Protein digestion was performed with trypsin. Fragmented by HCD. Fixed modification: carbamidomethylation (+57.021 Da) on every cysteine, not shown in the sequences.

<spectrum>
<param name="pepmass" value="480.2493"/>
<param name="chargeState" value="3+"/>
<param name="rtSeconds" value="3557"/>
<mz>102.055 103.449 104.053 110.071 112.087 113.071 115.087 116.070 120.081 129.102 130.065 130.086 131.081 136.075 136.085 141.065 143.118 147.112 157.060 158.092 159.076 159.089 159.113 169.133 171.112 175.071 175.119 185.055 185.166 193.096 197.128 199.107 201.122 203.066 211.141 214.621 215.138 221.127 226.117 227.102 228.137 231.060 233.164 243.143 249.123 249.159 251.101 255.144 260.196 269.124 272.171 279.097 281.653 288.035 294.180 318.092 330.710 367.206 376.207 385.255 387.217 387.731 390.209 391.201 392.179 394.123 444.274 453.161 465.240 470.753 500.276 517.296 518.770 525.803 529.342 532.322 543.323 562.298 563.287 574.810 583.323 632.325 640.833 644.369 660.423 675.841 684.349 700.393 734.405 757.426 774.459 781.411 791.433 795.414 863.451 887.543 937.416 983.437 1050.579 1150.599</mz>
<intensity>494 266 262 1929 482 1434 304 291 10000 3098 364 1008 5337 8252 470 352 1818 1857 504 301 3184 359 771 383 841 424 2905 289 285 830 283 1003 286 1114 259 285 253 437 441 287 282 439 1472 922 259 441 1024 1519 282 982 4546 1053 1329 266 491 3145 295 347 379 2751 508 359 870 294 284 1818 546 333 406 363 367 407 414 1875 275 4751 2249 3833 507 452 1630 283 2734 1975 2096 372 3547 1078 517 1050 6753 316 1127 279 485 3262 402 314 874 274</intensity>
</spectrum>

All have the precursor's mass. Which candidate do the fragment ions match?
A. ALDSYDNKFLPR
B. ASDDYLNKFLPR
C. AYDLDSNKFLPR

B, sequence ASDDYLNKFLPR. Count of matched b and y ions: 9 for A, 15 for B and 9 for C.

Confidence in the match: very high, 99%
Explained peaks: R-17 immonium = 112.087, F immonium = 120.081, a2 = 131.081, Y immonium = 136.075, b2-18 = 141.065, y1-17 = 158.092, b2 = 159.076, internal SD-28 = 175.071, y1 = 175.119, internal SD-18 = 185.055, internal SD = 203.066, internal LP = 211.141, internal DD = 231.060, internal NK = 243.143, internal DY-28 = 251.101, y2-17 = 255.144, y2 = 272.171, internal DY = 279.097, internal SDD = 318.092, y5^2 = 330.710, y3 = 385.255, y6^2 = 387.731, internal DYL = 392.179, internal DDY = 394.123, y7^2 = 444.274, y8-17^2 = 517.296, y8^2 = 525.803, y4 = 532.322, y9-17^2 = 574.810, y9^2 = 583.323, y10-17^2 = 632.325, y10^2 = 640.833, y5 = 660.423, y11-17^2 = 675.841, y11^2 = 684.349, y6-17 = 757.426, y6 = 774.459, y7 = 887.543